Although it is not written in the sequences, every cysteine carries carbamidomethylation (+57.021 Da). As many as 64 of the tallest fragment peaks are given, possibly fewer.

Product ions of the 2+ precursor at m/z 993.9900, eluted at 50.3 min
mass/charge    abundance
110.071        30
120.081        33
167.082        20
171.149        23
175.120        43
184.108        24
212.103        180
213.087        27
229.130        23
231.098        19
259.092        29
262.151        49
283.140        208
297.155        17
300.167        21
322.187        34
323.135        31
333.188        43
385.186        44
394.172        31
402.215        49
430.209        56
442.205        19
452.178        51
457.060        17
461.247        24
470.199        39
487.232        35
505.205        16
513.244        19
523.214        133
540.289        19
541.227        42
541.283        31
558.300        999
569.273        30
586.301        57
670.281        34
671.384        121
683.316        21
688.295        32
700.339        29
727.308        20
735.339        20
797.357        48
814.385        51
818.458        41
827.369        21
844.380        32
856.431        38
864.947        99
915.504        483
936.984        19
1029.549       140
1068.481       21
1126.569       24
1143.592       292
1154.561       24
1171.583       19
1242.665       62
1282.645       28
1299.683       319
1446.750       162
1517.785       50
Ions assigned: immonium F = 120.08 | y1 = 175.12 | internal PN-CO = 184.11 | internal PN = 212.10 | a2 = 231.10 | b2 = 259.09 | y2 = 262.15 | internal PNA = 283.14 | internal PQA = 297.16 | y3 = 333.19 | internal GVNN = 385.19 | internal PNAF = 430.21 | b4-H2O = 452.18 | y4 = 461.25 | internal PNAFG = 487.23 | b5-H2O = 523.21 | y5-H2O = 540.29 | b5 = 541.23 | y5 = 558.30 | internal PNAFGV = 586.30 | b6-H2O = 670.28 | y6 = 671.38 | b6 = 688.30 | b7-H2O = 727.31 | y7 = 818.46 | b8 = 844.38 | y16-NH3^2 = 856.43 | y16^2 = 864.95 | y8 = 915.50 | y9 = 1029.55 | y10-NH3 = 1126.57 | y10 = 1143.59 | y11 = 1242.67 | y12-NH3 = 1282.65 | y12 = 1299.68 | y13 = 1446.75 | y14 = 1517.79
Best candidate: EEPNAFGVNNPFLPQASR, 99%
Calculated monoisotopic mass: 1985.9595 Da
Precursor error: +3.0 ppm
Intensity explained: 85%
From protein: N-acetylglucosamine-1-phosphotransferase subunit gamma (GNPTG, Q9UJJ9)
Protein positions: 31-48
Species: Homo sapiens
Neutral mass: 1985.965 Da

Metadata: Organism(s): Homo sapiens. Method used for fragmentation: HCD.